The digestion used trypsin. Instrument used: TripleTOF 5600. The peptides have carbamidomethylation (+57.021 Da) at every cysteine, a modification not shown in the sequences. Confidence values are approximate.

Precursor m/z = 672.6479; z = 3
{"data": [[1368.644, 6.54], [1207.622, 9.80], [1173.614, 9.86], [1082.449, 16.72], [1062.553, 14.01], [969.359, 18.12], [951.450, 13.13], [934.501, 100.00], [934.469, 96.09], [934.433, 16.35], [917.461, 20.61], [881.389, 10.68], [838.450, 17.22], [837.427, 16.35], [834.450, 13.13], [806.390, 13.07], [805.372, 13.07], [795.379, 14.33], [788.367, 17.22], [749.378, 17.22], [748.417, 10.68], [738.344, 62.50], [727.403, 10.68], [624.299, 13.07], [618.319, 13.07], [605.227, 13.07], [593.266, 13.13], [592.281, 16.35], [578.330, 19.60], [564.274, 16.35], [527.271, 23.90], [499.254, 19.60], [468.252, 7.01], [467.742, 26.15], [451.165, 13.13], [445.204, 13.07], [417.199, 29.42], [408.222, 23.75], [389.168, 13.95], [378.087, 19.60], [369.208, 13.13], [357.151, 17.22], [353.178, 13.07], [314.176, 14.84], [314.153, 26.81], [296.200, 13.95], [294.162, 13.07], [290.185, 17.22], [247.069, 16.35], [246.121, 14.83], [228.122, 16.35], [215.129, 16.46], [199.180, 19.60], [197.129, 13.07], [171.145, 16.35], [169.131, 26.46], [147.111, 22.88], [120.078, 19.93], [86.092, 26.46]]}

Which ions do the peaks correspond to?
147.11 → y1
408.22 → y3
578.33 → y5
837.43 → y7
934.47 → y8
467.74 → y8(2+)
314.18 → b3
445.20 → b4
592.28 → b5
969.36 → b8
1082.45 → b9
917.46 → y8-17
378.09 → int(GCC)
451.17 → int(DMFG)

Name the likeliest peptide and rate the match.
VVDMFGCCLPVCAVNFK, probability 0.90

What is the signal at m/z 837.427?
What appears at m/z 837.427 is y7, namely the last 7 residues (VCAVNFK), charge 1+.

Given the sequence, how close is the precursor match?
Expected m/z 672.6452; deviation +4.0 ppm.